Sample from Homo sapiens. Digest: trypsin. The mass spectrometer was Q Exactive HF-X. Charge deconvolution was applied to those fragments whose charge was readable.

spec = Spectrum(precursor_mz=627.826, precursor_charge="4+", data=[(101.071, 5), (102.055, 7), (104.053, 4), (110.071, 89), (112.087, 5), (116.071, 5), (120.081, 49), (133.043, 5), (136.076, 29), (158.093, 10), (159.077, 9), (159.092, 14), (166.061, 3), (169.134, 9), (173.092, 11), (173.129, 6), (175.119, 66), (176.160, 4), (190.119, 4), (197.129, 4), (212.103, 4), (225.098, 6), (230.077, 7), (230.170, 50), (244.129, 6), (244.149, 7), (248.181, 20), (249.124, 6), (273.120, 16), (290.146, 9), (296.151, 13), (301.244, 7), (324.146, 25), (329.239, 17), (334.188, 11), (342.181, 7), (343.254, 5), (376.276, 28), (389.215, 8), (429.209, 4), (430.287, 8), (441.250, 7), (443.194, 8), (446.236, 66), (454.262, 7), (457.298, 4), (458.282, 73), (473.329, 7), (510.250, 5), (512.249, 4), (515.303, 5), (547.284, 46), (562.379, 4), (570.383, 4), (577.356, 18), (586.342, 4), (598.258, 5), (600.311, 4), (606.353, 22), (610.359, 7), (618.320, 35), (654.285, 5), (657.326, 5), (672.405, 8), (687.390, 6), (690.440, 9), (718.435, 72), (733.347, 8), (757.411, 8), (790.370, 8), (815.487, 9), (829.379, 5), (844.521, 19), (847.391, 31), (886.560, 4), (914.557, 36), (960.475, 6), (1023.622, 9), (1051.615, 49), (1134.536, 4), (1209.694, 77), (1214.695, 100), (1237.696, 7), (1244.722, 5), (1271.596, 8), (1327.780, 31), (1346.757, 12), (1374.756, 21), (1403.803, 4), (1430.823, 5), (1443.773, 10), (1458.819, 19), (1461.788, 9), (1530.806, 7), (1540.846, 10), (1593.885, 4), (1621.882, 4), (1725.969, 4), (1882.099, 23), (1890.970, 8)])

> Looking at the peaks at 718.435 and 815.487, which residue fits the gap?
Between the peaks lies a gap of 97.052, matching proline (P), for which the residue mass is 97.053.

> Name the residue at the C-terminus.
Arginine [R].

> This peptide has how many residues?
Number of residues: 21.

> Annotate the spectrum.
175.119 y1, 290.146 y2, 389.215 y3, 446.236 y4, 547.284 y5, 618.320 y6, 733.347 y7, 790.370 y8, 847.391 y9, 960.475 y10, 1134.536 y12, 1271.596 y13, 329.239 b1, 458.282 b2, 718.435 b4, 815.487 b5, 914.557 b6, 1051.615 b7, 1237.696 b8, 1374.756 b9, 1461.788 b10, 1890.970 b15, 158.093 y1-NH3, 273.120 y2-NH3, 429.209 y4-NH3, 600.311 y6-H2O, 829.379 y9-H2O, 1443.773 b10-H2O, 1530.806 b11-H2O, 301.244 a1, 430.287 a2, 577.356 a3, 690.440 a4, 886.560 a6, 1023.622 a7, 1209.694 a8, 1346.757 a9, 159.077 TG internal, 169.134 PV-CO internal, 173.092 AT internal, 197.129 PV internal, 225.098 HS internal, 230.077 GGD internal, 296.151 HW-CO internal, 324.146 HW internal, 334.188 PVH internal, 657.326 PVHWH internal, 102.055 immonium E, 110.071 immonium H, 112.087 immonium R-NH3, 120.081 immonium F, 159.092 immonium W, 230.170 whole tag

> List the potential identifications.
[TMT6plex]-VEFLPVHWHSSLGGDATGVDR
Reliability: firm, 99%
Other contenders: none

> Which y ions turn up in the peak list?
y1, y2, y3, y4, y5, y6, y7, y8, y9, y10, y12 and y13.

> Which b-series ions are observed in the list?
b1, b2, b4, b5, b6, b7, b8, b9, b10 and b15.